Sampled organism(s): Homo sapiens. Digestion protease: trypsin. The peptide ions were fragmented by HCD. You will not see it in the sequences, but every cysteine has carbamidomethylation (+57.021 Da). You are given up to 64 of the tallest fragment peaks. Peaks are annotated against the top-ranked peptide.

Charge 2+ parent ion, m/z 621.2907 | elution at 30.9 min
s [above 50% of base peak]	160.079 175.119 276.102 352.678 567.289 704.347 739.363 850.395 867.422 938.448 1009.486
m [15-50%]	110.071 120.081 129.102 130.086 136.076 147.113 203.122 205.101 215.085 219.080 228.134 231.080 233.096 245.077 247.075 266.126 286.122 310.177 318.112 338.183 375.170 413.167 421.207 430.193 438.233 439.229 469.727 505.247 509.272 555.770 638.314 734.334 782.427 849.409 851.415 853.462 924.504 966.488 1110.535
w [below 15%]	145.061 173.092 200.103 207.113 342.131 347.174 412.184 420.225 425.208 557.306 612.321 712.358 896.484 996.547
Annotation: 175.119 [y1], 338.183 [y2], 439.229 [y3], 567.289 [y4], 704.347 [y5], 352.678 [y5++], 851.415 [y6], 938.448 [y7], 469.727 [y7++], 1009.486 [y8], 505.247 [y8++], 1110.535 [y9], 555.770 [y9++], 233.096 [b2], 215.085 [b2-H2O], 286.122 [b3-H2O], 205.101 [a2], 173.092 [TA internal], 266.126 [HQ internal], 110.071 [imm(H)], 120.081 [imm(F)], 136.076 [imm(Y)]
Putative IDs:
  MTASFHQTYR: 0.99
PTMs: none